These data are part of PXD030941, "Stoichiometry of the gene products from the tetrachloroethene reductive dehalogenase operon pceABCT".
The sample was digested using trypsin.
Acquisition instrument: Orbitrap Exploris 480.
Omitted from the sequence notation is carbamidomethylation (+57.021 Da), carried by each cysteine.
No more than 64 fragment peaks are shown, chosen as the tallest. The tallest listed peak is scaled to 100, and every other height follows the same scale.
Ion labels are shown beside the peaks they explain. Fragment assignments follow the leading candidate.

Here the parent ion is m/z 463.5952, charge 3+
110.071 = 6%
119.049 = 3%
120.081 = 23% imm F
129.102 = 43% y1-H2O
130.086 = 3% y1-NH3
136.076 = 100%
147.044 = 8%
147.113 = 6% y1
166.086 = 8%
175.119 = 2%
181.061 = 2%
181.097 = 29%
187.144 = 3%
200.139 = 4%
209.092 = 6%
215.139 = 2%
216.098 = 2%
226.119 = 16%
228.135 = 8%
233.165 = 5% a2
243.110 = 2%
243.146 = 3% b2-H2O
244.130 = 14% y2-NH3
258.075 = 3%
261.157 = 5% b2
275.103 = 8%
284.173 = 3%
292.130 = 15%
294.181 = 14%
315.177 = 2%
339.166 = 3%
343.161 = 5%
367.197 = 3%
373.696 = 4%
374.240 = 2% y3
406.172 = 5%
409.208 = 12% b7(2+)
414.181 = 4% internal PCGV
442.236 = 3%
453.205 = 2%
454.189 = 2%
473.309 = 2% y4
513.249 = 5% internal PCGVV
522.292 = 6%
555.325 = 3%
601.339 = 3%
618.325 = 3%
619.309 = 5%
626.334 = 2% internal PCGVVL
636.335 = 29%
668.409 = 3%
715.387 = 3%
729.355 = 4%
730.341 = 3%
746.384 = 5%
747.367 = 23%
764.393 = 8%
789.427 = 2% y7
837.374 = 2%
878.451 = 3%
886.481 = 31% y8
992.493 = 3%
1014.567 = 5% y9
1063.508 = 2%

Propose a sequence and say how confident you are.
IFNKPCGVVLNK
Confidence: very strong
Next best: -

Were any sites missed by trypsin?
None were missed.

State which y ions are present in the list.
y1, y3, y4, y7, y8 and y9.

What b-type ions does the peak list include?
b2 and b7.